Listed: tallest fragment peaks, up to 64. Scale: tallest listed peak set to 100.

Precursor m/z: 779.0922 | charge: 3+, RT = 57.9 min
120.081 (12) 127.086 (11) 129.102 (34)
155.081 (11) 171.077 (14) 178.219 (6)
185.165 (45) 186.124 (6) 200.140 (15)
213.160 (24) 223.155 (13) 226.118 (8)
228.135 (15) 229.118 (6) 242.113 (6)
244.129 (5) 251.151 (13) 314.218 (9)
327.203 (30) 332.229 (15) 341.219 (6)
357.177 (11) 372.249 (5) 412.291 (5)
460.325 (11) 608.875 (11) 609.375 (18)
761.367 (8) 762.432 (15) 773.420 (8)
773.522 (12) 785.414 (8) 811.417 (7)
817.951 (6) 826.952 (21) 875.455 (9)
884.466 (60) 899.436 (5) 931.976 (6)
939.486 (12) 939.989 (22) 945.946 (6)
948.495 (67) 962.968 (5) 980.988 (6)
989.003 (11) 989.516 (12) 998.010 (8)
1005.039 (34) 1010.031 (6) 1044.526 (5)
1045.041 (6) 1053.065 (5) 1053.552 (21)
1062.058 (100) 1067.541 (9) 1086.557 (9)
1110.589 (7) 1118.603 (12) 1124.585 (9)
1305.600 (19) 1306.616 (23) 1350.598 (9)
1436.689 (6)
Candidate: VLNLQDESFTRGSDSLIKGKK [confident]
Error: +0.2 ppm
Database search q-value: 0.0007
From protein: Prohibitin-2 (PHB2, Q99623)
Taxon: Homo sapiens
Order not fixed by the main ion series: S8-D14, S15-I17, G19-K21
Annotated peaks: imm(F) at 120.081 | y1-H2O+ at 129.102 | a2+ at 185.165 | int. KG at 186.124 | int. LN-CO at 200.140 | b2+ at 213.160 | int. LN at 228.135 | y3-H2O+ at 314.218 | b3+ at 327.203 | y3+ at 332.229 | int. LNL at 341.219 | int. LQD at 357.177 | int. LIKG at 412.291 | y4+ at 460.325 | y14++ at 762.432 | prec-NH3+++ at 773.420 | y7+ at 773.522 | y15-H2O++ at 817.951 | y15++ at 826.952 | y16-H2O++ at 875.455 | y16++ at 884.466 | y17-H2O++ at 939.486 | y17-NH3++ at 939.989 | y17++ at 948.495 | y18++ at 1005.039 | y19-NH3++ at 1053.552 | y19++ at 1062.058 | y20++ at 1118.603

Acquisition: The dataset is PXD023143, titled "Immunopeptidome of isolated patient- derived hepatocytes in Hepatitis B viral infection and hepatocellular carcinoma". The sample analysed here came from Homo sapiens. Conditions of this sample: extract: HLA-I bound peptides (immunoprecipitation). The experiment did not involve protease digestion of the sample. Instrument: Orbitrap Fusion Lumos; fragmentation: HCD.